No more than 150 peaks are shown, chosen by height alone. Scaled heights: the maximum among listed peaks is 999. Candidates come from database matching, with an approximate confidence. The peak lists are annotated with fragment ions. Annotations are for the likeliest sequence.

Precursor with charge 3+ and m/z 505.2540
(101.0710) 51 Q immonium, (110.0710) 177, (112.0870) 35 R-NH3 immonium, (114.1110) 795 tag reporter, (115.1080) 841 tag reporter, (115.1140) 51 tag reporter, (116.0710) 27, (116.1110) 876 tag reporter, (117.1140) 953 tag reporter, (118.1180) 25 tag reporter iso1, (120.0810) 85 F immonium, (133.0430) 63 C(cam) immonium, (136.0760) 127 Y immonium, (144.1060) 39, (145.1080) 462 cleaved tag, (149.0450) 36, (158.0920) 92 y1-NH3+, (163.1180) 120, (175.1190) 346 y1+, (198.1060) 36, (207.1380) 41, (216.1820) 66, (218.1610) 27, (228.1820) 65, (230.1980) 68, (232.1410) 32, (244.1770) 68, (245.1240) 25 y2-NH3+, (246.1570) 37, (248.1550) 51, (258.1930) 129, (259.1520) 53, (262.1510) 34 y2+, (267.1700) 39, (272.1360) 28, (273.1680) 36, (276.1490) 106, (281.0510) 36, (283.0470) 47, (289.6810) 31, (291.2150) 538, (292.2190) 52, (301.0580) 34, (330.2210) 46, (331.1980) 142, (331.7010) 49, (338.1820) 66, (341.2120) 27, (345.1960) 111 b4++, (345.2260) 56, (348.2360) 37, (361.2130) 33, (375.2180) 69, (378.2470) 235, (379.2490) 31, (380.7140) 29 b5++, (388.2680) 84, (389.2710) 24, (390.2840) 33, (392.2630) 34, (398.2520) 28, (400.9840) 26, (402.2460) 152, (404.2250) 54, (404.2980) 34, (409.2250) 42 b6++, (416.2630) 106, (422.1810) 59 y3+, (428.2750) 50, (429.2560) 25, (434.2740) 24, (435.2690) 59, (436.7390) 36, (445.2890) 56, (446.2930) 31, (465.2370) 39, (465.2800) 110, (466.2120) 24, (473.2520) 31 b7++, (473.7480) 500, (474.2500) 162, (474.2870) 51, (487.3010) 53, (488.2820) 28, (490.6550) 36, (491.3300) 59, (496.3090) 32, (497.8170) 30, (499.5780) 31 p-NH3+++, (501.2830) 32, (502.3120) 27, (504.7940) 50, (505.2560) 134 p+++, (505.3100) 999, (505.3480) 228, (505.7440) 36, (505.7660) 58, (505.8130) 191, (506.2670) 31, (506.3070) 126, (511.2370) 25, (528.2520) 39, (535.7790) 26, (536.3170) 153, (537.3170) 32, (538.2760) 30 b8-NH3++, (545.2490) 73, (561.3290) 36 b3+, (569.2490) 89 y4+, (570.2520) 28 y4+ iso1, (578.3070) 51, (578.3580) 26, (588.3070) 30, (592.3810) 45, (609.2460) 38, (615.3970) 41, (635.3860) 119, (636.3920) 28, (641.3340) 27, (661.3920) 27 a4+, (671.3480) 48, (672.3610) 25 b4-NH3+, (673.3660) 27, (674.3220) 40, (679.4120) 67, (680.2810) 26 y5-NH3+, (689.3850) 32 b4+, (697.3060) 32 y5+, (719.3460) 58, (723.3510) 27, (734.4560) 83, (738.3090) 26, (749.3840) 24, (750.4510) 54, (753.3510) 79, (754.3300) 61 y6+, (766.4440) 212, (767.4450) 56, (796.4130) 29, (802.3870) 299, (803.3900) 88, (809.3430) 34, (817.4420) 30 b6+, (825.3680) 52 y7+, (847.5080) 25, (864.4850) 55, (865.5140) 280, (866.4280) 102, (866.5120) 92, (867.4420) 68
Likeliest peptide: (+144.10)-RPYQAGQFC(+57.02)SR
P(correct): 0.99
Mods: an iTRAQ 4-plex tag on the N-terminus and carbamidomethylation on C9; Molecular formula: C62[13C]3H100N21[15N]O18S; Theoretical neutral mass: 1512.7378 Da; Bonds covered: 8 of 10; Protein: GLIPR1-like protein 2 (Glipr1l2, Q9CQ35); Taxon: Mus musculus; Order not shown by the fragments: R1-Y3

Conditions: Sampled organism(s): Mus musculus. The digest was prepared with trypsin. The mass spectrometer was Q Exactive.